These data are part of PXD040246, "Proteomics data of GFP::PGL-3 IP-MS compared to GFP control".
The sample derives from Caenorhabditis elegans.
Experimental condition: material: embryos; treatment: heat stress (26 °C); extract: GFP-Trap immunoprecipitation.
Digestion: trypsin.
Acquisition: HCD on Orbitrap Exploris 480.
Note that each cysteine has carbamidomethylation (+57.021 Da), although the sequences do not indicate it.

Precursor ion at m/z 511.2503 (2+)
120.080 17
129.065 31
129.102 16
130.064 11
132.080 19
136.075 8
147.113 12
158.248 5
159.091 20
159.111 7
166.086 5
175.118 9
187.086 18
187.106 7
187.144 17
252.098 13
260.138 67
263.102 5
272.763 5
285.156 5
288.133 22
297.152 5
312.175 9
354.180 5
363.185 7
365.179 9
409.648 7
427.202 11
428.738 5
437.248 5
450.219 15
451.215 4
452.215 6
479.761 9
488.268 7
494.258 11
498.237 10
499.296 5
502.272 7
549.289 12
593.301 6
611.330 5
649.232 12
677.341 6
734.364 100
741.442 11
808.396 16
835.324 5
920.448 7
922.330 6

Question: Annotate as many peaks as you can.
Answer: y1 = 147.113 | y3 = 363.185 | y4 = 450.219 | y5 = 549.289 | y6 = 677.341 | y7 = 734.364 | y8 = 920.448 | b2 = 288.133 | y1-H2O = 129.102 | y8-NH3++ = 452.215 | a2 = 260.138 | internal VS-CO = 159.111 | internal VS = 187.106 | internal GQV = 285.156 | Imm-W = 159.091

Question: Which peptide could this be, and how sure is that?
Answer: TWGQVSSEK
Estimated probability: 0.99

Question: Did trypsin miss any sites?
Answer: Count: 0.

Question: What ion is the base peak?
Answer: Ion: y7. m/z: 734.364. Corresponds to the last 7 residues (GQVSSEK), charge 1+.

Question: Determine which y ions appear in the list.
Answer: y1, y3, y4, y5, y6, y7 and y8.

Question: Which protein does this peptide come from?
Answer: Protein CDV3 homolog (CELE_F42A10.5, Q20310), residues 108 to 116.